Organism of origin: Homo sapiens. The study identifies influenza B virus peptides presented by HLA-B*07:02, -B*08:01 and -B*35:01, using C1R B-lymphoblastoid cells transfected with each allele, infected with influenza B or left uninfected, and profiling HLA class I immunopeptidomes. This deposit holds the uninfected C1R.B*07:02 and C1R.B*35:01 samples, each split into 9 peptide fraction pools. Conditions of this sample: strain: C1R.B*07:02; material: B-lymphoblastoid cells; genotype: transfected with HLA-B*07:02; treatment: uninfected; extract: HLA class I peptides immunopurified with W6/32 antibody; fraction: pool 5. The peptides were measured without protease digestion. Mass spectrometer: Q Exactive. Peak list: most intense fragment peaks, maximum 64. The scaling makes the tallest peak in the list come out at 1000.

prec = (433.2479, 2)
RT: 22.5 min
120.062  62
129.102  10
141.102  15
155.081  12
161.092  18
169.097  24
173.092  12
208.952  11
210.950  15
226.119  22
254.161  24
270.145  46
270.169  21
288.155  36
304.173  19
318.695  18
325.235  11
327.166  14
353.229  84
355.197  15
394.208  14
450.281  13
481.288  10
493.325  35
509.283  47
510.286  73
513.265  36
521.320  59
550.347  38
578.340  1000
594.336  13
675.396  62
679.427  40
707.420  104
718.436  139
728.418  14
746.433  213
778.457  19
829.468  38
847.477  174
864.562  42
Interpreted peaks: {"y3 +PAT": 288.155, "y6 +PAG": 513.265, "b2 +RP": 254.161, "b3 +V": 353.229, "b4 +P": 450.281, "b5 +A": 521.320, "b6 +G": 578.340, "b7 +P": 675.396, "b8 +A": 746.433, "y2-H2O": 173.092, "y3-H2O": 270.145, "y4-H2O": 327.166, "b8-H2O": 728.418, "a3": 325.235, "a5": 493.325, "a6": 550.347, "a8": 718.436, "internal PA-CO": 141.102, "internal GP": 155.081, "internal PA": 169.097, "internal PAG": 226.119, "internal PAGPA": 394.208}
Peptide matches: {"RPVPAGPAT": "99%"}
Modified residues: none | Monoisotopic mass: 864.4818 Da | Precursor error: -0.6 ppm | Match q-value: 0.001 | Protein: Transforming growth factor-beta receptor-associated protein 1 (TGFBRAP1, Q8WUH2) | Location: 54-62 | Observed mass: 864.481 Da | Order not shown by the fragments: R1-P2